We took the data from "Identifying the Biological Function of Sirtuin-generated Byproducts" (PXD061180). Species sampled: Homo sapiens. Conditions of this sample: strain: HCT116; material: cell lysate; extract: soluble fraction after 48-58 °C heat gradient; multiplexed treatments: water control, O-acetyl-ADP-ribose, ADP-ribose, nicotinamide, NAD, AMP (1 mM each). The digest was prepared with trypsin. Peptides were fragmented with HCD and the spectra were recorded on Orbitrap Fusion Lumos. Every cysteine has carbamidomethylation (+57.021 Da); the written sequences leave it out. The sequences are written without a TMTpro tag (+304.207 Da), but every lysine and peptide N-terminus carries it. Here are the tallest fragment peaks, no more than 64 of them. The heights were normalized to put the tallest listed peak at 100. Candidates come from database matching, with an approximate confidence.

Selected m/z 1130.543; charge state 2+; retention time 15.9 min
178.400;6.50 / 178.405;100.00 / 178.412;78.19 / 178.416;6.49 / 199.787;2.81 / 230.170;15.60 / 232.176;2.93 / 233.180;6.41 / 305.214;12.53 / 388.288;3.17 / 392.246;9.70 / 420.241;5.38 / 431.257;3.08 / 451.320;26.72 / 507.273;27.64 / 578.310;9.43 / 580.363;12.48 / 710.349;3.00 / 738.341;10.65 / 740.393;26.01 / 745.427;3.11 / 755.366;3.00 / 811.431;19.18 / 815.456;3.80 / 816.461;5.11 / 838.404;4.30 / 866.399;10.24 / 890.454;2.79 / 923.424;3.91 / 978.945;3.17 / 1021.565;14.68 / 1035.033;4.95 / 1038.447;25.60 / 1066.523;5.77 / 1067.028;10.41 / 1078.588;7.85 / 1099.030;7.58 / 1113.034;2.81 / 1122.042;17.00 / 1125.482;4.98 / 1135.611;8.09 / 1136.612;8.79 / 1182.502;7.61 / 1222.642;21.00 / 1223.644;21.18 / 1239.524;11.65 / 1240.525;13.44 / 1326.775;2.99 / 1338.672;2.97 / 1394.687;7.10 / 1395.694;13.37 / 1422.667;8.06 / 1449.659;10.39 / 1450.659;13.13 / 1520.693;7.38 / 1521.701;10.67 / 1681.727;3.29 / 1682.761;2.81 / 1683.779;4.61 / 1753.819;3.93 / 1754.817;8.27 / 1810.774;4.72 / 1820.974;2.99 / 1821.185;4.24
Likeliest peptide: SDACQGDSGGPLACEK
Assignment confidence: almost certain
Mods: only the fixed ones
Protein match: Hepatocyte growth factor activator serine protease (HGFAC, Q04756)
Position in protein: 591-606
Taxon: Homo sapiens
Residues the ladder does not order: P11-L12
Fragment assignments: 305.214 intact tag; 392.246 b1; 451.320 y1; 507.273 b2; 578.310 b3; 580.363 y2; 710.349 a4; 738.341 b4; 740.393 y3; 811.431 y4; 838.404 a5; 866.399 b5; 923.424 b6; 1021.565 y6; 1038.447 b7; 1078.588 y7; 1122.042 parent-NH3^2; 1125.482 b8; 1135.611 y8; 1136.612 y8 13C; 1182.502 b9; 1222.642 y9; 1223.644 y9 13C; 1239.524 b10; 1240.525 b10 13C; 1394.687 y11; 1449.659 b12; 1450.659 b12 13C; 1520.693 b13; 1521.701 b13 13C; 1753.819 y14